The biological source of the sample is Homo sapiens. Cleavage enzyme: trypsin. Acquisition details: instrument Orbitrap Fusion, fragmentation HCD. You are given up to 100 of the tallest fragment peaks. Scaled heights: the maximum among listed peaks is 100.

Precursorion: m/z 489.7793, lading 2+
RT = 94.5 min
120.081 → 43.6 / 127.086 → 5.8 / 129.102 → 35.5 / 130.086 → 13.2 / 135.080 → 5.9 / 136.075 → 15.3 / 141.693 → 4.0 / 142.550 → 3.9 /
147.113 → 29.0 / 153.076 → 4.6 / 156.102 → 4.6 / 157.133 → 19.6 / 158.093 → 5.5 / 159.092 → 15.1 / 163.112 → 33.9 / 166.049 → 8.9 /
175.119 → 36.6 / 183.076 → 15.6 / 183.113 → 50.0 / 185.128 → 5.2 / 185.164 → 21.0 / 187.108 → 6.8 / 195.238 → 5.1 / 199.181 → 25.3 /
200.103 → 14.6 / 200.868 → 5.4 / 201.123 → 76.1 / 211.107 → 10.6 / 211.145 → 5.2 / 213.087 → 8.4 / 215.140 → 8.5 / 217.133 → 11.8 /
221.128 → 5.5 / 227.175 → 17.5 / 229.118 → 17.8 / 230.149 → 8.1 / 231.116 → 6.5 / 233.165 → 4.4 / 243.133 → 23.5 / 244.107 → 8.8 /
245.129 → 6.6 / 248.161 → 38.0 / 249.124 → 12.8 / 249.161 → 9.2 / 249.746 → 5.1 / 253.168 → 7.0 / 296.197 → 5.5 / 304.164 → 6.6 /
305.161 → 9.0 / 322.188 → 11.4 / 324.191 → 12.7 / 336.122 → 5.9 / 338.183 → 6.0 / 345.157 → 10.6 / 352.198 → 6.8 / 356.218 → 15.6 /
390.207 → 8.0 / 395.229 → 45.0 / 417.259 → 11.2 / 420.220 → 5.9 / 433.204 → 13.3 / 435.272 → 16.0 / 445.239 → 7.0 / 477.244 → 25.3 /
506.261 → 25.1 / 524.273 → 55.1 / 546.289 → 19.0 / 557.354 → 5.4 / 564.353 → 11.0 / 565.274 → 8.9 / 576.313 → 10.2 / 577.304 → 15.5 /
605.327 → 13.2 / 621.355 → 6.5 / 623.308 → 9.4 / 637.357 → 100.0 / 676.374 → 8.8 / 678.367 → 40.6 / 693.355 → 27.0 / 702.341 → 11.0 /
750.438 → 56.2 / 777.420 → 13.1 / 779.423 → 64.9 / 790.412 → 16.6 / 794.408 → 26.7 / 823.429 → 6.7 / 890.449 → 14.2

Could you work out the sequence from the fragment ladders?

Converting the precursor at m/z 489.7793 (2+) to neutral mass gives 977.544 Da.

Take water plus a proton (19.018) as the start and read the y series from the C-terminus:
y1 147.113: +128.095 = K
y2 248.161: +101.048 = T
y3 395.229: +147.068 = F
y4 524.273: +129.044 = E
y5 637.357: +113.084 = L/I
y6 750.438: +113.081 = L/I
Intact peptide (MH+) less the final y ion: 228.11 = a gap that fits D + L/I, or E + V (order open)

These singly charged ions give only part of the sequence: <gap 228.11>LLEFTK. L stands for leucine or isoleucine, which have the same mass.

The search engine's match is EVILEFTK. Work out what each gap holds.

228.11 Da is EV, whose residues add up to 228.111.
Peptide mass: 977.543 Da (calculated).

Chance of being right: 0.99
Ions assigned: 637.36 -> y5 | 201.12 -> a2 | 750.44 -> y6 | 524.27 -> y4 | 395.23 -> y3 | 120.08 -> Imm-F | 248.16 -> y2 | 129.10 -> y1-H2O | 147.11 -> y1 | 506.26 -> y4-H2O | 229.12 -> b2 | 356.22 -> ILE internal | 130.09 -> y1-NH3 | 324.19 -> b3-H2O | 211.11 -> b2-H2O | 230.15 -> y2-H2O